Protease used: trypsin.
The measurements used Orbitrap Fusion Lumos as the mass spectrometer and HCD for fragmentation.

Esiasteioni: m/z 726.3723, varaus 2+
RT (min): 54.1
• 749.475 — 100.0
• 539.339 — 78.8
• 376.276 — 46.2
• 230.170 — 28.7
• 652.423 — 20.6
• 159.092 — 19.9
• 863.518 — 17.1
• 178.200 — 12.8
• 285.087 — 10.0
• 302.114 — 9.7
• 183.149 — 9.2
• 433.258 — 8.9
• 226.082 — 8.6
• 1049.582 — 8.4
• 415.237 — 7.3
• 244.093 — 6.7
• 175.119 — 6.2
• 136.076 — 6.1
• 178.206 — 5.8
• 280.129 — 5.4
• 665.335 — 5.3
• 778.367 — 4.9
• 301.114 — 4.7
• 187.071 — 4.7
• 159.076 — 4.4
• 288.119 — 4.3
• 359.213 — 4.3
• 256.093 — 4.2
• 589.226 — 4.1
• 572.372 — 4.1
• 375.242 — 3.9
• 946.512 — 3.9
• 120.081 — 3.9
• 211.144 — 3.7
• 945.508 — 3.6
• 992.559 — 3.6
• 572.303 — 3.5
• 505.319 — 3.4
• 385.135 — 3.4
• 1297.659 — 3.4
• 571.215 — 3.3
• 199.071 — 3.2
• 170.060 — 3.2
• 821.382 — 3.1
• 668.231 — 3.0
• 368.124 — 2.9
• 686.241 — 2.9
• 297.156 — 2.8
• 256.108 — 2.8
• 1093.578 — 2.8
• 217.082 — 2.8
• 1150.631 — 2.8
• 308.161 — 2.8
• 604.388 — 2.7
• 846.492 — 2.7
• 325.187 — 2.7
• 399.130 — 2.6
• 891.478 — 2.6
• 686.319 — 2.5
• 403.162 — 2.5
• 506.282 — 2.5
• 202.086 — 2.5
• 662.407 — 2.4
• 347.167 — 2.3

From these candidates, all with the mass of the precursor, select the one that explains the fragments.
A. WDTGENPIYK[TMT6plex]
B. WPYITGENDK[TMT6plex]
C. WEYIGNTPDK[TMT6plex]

A; WDTGENPIYK[TMT6plex]. The number of matched b and y ions is 11 for A, 1 for B and 1 for C.

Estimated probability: 99%
Matched peaks: 136.076 (imm. Y), 159.076 (internal TG), 159.092 (imm. W), 183.149 (internal PI-CO), 187.071 (internal GE), 199.071 (internal DT-H2O), 211.144 (internal PI), 217.082 (internal DT), 226.082 (internal EN-H2O), 230.170 (cleaved tag), 244.093 (internal EN), 288.119 (internal TGE), 301.114 (internal GEN), 302.114 (b2), 325.187 (internal NPI), 376.276 (y1), 403.162 (b3), 539.339 (y2), 571.215 (b5-H2O), 589.226 (b5), 652.423 (y3), 686.241 (b6-NH3), 749.475 (y4), 846.492 (y5-NH3), 863.518 (y5), 992.559 (y6), 1049.582 (y7), 1150.631 (y8)